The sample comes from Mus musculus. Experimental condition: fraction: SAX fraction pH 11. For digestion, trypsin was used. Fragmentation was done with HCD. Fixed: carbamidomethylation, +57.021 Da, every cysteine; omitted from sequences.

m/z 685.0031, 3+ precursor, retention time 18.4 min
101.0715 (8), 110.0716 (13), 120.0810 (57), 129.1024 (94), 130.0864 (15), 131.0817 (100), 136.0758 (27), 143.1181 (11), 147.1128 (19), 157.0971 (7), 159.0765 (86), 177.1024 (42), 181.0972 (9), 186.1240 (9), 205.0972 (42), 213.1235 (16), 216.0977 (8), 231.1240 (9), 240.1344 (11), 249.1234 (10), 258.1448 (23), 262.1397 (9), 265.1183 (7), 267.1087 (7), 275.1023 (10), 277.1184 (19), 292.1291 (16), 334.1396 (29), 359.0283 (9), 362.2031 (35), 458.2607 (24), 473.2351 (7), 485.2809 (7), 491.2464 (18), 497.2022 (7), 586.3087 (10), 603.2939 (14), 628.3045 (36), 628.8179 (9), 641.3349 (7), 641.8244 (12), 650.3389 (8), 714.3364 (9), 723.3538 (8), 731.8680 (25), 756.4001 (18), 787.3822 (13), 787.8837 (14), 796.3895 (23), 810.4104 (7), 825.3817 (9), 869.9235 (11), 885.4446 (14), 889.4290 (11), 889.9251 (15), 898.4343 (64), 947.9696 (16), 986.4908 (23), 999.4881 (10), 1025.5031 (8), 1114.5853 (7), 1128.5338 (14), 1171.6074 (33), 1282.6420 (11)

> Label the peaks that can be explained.
y1 +K (147.1128), y3 +SQ (362.2031), y4 +E (491.2464), y5 +H (628.3045), y6 +K (756.4001), y7 +E (885.4446), y8 +T (986.4908), y9 +K (1114.5853), y10 +G (1171.6074), y10++ (586.3087), y11++ +Q (650.3389), y12++ +Y (731.8680), y13++ +E (796.3895), y14++ +F (869.9235), y15++ +G (898.4343), y16++ +V (947.9696), b2 +SA (159.0765), b3 +V (258.1448), b16++ (889.9251), y1-H2O (129.1024), y1-NH3 (130.0864), y4-H2O (473.2351), y11-NH3 (1282.6420), y11-H2O++ (641.3349), y11-NH3++ (641.8244), y12-NH3++ (723.3538), y13-H2O++ (787.3822), y13-NH3++ (787.8837), y15-H2O++ (889.4290), b3-H2O (240.1344), a2 (131.0817), VG internal (157.0971), GF-CO internal (177.1024), GK internal (186.1240), GF internal (205.0972), SQ internal (216.0977), FE-CO internal (249.1234), HE internal (267.1087), FE internal (277.1184), YQ internal (292.1291), GFE internal (334.1396), GFEY internal (497.2022), imm. Q (101.0715), imm. H (110.0716), imm. F (120.0810), imm. Y (136.0758)

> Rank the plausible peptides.
- SAVGFEYQGKTEKHESQK - near certain, 99%

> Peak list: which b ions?
b2, b3 and b16.

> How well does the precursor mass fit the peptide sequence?
By calculation the m/z is 685.0044, which means an error of -1.8 ppm.

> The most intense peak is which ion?
Ion a2 is the peak at m/z 131.0817: the first 2 residues (SA), charge 1+, minus CO.